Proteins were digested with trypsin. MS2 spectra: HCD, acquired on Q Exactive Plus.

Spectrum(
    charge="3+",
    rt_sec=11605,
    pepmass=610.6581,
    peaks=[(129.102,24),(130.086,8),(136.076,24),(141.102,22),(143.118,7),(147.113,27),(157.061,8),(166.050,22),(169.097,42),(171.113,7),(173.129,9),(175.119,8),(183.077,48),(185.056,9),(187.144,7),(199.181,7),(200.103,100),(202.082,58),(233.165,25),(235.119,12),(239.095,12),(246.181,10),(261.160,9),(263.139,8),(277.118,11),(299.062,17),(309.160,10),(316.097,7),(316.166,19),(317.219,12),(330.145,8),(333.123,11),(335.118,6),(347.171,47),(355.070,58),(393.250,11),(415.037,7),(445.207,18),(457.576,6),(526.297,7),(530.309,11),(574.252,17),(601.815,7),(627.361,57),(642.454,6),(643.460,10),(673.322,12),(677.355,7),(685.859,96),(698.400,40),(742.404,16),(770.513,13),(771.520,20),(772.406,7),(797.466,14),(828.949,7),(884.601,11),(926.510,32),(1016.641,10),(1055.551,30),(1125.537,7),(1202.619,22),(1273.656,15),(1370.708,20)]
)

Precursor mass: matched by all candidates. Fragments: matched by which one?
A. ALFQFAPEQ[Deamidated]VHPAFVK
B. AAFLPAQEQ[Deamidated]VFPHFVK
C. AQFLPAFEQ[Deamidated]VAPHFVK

C; AQFLPAFEQ[Deamidated]VAPHFVK. Ion matches (b and y): 9 for A, 5 for B and 17 for C.

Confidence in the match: 0.99
Fragment annotation:
b_2	200.103
y_12 2+	685.859
y_5	627.361
b_2-NH3	183.077
b_3	347.171
internal-PA	169.097
y_6	698.400
y_8	926.510
y_9	1055.551
y_1	147.113
internal-FL-CO	233.165
y_1-H2O	129.102
y_10	1202.619
internal-PA-CO	141.102
y_12	1370.708
internal-PAF	316.166
internal-PAFE	445.207
internal-PAFEQ[Deamidated]	574.252
y_13 2+	742.404
y_11	1273.656
y_7	797.466
internal-PAFEQ[Deamidated]V	673.322
internal-PH	235.119
y_4	530.309
y_3	393.250
internal-FE	277.118
y_2	246.181
internal-FL	261.160
b_3-NH3	330.145
y_1-NH3	130.086
y_10 2+	601.815
internal-VA-CO	143.118
internal-VA	171.113